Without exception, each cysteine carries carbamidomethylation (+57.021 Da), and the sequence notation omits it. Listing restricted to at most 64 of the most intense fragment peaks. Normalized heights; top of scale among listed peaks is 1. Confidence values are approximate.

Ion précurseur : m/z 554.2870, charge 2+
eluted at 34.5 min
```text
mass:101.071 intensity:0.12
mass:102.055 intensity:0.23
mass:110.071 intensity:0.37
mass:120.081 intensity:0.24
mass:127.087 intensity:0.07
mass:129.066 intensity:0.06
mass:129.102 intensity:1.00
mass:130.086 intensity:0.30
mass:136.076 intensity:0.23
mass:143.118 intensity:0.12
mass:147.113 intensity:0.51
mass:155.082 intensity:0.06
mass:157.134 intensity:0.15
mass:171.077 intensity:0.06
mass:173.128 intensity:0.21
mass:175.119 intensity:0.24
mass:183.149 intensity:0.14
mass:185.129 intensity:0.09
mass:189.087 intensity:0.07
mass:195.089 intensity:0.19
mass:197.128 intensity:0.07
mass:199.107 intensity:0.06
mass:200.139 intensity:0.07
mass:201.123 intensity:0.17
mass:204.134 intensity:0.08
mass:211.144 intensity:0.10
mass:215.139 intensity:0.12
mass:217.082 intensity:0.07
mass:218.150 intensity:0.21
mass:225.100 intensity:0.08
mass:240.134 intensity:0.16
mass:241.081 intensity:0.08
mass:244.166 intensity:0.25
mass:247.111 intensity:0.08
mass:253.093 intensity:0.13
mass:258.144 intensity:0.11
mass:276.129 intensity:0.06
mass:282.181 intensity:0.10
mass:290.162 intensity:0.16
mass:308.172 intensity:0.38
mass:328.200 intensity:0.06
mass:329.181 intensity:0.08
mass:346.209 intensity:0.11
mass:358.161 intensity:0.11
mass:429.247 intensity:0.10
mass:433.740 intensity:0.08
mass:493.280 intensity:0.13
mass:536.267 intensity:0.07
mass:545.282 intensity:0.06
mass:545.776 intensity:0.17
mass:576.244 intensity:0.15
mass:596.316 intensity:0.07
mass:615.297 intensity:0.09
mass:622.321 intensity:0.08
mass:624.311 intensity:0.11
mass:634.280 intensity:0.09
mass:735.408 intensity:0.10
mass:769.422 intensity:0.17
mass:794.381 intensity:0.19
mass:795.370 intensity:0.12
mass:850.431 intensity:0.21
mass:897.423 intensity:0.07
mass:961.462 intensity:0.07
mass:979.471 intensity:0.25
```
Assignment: KEDLEFQAK
ID confidence: confident, 99%
Also possible: n/a
Monoisotopic mass: 1106.5608 Da | Precursor error: -1.2 ppm | Bonds covered: 8 of 8 | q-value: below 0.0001 | From protein: DNA repair protein complementing XP-C cells (XPC, Q01831) | Measured neutral mass: 1106.559 Da | Order not shown by the fragments: none
Fragment assignments: 147.113 (y1+); 218.150 (y2+); 346.209 (y3+); 493.280 (y4+); 622.321 (y5+); 735.408 (y6+); 850.431 (y7+); 979.471 (y8+); 258.144 (b2+); 615.297 (b5+); 961.462 (b8+); 129.102 (y1-H2O+); 130.086 (y1-NH3+); 200.139 (y2-H2O+); 201.123 (y2-NH3+); 328.200 (y3-H2O+); 329.181 (y3-NH3+); 240.134 (b2-H2O+); 545.282 (precursor-H2O++); 545.776 (precursor-NH3++); 358.161 (int(EDL)); 101.071 (immonium Q); 102.055 (immonium E); 120.081 (immonium F)

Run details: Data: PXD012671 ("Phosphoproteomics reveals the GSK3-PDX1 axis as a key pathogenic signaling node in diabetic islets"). The study covers Homo sapiens and Mus musculus. Experimental condition: material: pancreatic islets. The enzyme used for digestion was trypsin. Precursors were fragmented using HCD; instrument: Q Exactive.